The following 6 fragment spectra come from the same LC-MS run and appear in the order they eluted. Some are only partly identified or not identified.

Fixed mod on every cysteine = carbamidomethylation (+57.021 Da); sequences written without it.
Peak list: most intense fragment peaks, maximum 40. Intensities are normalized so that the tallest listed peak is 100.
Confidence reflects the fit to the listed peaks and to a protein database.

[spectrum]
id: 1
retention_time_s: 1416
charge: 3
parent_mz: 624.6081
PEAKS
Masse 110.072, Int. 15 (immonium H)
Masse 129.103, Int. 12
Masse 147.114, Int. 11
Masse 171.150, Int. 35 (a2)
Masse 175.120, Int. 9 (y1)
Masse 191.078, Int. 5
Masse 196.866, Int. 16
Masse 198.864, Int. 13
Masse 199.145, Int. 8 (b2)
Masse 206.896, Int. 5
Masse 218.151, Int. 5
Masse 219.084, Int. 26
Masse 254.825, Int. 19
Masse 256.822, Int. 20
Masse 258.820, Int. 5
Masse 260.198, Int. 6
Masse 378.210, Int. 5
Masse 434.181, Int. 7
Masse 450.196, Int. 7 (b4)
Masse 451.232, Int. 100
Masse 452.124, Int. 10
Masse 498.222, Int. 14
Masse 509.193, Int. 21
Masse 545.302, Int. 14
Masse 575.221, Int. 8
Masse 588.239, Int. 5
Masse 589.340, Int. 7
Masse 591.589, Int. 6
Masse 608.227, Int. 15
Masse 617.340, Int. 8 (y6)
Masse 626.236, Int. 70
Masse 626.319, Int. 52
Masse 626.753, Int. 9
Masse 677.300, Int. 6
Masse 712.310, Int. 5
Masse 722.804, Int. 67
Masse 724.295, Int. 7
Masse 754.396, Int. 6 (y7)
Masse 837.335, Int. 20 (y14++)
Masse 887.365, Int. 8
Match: VVNDPCNHCHGQGISR + a sodium ion in place of a proton (+21.982 Da) (site open) (prob. 0.40); alternatively none of these (prob. 0.60)

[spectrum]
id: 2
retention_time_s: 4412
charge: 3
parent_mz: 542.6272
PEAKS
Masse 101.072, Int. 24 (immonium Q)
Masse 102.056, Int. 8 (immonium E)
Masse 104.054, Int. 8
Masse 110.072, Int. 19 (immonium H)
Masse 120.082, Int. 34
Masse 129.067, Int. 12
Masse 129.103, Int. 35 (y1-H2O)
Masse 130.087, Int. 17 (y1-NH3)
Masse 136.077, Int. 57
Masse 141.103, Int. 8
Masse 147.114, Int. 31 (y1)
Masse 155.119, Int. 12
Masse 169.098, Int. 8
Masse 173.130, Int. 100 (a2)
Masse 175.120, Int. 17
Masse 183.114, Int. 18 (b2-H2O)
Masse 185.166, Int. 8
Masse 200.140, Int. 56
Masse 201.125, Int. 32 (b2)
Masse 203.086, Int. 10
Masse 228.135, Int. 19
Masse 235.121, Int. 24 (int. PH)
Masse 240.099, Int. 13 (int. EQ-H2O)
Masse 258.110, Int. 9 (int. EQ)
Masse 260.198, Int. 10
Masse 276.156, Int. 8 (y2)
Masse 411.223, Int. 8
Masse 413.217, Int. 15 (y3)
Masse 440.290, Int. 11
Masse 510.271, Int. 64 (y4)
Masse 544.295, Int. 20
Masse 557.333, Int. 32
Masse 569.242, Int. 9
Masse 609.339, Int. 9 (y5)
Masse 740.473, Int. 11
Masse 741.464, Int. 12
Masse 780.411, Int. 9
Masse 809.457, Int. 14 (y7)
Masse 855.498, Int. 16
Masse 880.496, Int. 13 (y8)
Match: TVEQSSIASLVPHEK via the M+1 peak (prob. 0.99)
Theoretical neutral mass: 1623.8468 Da

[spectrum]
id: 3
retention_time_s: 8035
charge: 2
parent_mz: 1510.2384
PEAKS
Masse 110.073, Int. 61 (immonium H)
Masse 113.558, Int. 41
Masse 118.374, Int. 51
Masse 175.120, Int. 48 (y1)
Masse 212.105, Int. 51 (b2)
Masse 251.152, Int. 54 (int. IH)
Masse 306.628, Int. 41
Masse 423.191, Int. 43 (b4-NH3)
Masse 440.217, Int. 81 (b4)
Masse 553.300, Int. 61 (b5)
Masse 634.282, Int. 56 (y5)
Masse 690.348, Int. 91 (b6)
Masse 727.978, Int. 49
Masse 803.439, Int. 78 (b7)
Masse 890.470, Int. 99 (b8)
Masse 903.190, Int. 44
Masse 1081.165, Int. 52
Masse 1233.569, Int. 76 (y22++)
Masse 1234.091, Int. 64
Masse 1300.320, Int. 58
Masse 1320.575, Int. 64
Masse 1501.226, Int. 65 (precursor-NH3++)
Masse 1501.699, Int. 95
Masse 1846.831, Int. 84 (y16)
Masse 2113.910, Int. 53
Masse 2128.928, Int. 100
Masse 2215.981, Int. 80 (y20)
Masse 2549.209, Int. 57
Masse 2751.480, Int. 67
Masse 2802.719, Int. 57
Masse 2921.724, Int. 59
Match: NPDLIHLSPANPLNEDVLETAMSNEER via the M+1 peak (prob. 0.90)
Theoretical neutral mass: 3017.4400 Da

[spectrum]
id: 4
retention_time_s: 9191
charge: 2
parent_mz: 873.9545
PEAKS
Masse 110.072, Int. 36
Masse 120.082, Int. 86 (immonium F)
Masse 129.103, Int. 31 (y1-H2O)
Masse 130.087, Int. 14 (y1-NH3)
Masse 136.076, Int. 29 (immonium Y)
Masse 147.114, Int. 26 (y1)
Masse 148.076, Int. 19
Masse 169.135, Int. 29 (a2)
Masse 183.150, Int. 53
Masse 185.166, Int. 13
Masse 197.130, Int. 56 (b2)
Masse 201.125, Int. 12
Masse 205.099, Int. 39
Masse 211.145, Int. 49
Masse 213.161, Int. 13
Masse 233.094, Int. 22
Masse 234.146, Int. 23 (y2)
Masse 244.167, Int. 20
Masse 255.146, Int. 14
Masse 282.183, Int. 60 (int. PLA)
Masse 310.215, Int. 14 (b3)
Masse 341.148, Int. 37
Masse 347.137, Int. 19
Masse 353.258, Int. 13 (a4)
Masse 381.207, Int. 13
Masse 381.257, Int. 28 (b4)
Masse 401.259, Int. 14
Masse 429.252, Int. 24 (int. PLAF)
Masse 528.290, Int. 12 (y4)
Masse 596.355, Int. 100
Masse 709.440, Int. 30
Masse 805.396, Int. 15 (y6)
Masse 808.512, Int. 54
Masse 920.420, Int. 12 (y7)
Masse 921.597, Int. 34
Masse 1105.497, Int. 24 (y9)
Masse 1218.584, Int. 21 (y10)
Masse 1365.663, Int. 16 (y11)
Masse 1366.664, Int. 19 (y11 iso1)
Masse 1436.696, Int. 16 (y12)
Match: VPLAFLNADYNFFSK via the M+1 peak (prob. 0.99)
Theoretical neutral mass: 1744.8825 Da

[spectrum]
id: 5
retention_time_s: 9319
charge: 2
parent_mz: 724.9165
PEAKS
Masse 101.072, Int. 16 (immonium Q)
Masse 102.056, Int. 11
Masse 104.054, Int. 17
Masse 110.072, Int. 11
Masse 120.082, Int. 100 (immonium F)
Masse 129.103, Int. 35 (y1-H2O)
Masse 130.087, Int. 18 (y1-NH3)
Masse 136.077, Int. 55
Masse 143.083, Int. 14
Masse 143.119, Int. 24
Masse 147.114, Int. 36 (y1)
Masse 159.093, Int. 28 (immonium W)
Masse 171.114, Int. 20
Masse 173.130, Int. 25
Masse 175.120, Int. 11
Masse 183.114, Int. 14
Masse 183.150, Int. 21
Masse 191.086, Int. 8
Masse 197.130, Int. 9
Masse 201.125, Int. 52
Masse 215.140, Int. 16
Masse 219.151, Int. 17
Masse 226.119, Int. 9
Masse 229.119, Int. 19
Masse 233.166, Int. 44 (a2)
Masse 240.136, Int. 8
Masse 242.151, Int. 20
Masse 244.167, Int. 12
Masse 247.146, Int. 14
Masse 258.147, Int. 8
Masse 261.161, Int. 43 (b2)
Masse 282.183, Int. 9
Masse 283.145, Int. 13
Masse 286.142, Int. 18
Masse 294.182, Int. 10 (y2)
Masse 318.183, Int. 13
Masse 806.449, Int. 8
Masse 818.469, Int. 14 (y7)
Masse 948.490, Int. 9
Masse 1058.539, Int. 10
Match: LFLQQGPWALFK via the M+1 peak (prob. 0.45); alternatively none of these (prob. 0.55)

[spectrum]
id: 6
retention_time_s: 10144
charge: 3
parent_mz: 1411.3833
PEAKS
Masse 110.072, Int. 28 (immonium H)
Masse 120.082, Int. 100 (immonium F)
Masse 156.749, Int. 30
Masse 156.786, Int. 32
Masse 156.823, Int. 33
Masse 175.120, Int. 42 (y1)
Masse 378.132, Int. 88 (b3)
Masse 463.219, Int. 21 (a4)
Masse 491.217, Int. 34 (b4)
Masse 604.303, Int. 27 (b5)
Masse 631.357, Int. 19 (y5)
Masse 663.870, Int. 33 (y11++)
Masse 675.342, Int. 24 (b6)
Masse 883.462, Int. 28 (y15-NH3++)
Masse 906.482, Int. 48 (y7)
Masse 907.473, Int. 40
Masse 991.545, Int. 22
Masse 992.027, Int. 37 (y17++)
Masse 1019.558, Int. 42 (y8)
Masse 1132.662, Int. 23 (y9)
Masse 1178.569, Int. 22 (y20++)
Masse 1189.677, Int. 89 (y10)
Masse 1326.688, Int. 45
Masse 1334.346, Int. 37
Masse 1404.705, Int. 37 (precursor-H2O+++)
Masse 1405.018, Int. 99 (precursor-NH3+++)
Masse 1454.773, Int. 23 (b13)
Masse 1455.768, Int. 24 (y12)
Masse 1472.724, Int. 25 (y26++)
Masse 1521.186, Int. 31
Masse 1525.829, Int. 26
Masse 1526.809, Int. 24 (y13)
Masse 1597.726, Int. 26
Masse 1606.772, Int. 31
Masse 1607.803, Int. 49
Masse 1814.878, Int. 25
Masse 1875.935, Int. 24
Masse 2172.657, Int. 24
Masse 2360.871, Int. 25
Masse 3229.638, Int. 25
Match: DDFLLALNDIRPAFGTDEEDLSQQAQ[Deamidated]HGIIQFNQTIR via the M+2 peak (prob. 0.65); alternatively DDFLLALN[Deamidated]DIRPAFGTDEEDLSQQAQHGIIQFNQTIR via the M+2 peak (prob. 0.10); alternatively DDFLLALNDIRPAFGTDEEDLSQQAQHGIIQFNQTIR via the M+3 peak (prob. 0.05); alternatively none of these (prob. 0.20)
Deamidation and a 13C precursor both add about 1 Da.

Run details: Sample organism: Candida albicans. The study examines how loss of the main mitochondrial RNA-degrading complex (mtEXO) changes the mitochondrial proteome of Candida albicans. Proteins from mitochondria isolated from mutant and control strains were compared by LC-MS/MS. Sample conditions: material: isolated mitochondria; extract: FASP trypsin digest. The peptides come from proteins digested with trypsin. Instrument: LTQ Orbitrap Elite, HCD.